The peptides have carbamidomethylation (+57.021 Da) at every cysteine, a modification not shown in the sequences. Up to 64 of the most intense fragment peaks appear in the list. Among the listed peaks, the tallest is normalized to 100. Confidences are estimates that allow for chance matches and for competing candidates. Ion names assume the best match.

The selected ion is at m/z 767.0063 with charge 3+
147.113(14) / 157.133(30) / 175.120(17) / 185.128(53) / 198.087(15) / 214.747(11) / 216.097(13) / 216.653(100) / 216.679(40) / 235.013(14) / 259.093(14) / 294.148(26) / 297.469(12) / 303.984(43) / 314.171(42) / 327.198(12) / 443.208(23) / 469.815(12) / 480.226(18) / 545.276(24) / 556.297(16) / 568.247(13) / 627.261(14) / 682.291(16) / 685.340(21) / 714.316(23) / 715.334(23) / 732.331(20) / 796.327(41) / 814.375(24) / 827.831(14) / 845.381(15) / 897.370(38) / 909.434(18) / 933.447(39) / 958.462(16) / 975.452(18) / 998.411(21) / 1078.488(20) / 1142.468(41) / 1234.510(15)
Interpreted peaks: y1 = 147.113, y2 = 294.148, y3 = 480.226, y5 = 682.291, y6 = 796.327, y7 = 897.370, y10 = 1142.468, b2 = 185.128, b3 = 314.171, b5 = 556.297, b6 = 685.340, b7 = 814.375, y6-CH4SO = 732.331, y11-NH3²⁺ = 627.261, a2 = 157.133, internal QS-H2O = 198.087, internal QS = 216.097, internal EE = 259.093
Interpretation: IAELEEEQSQGSTTNSDWM[+15.9949]K (high)
Mods: oxidation on M19
Chemical formula: C94H147N25O40S
Precursor mass error: +0.6 ppm
Intensity explained: 46%
Protein's organism: Bos taurus
Residues whose order the peaks leave open: I1-A2, L4-E5, Q8-Q10, G11-T13, S16-D17

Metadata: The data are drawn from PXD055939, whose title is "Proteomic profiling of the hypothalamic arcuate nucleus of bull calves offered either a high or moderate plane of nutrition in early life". Sample from Bos taurus. Conditions of this sample: material: hypothalamic arcuate nucleus. The digest was prepared with trypsin. Instrument: Q Exactive HF; fragmentation: HCD.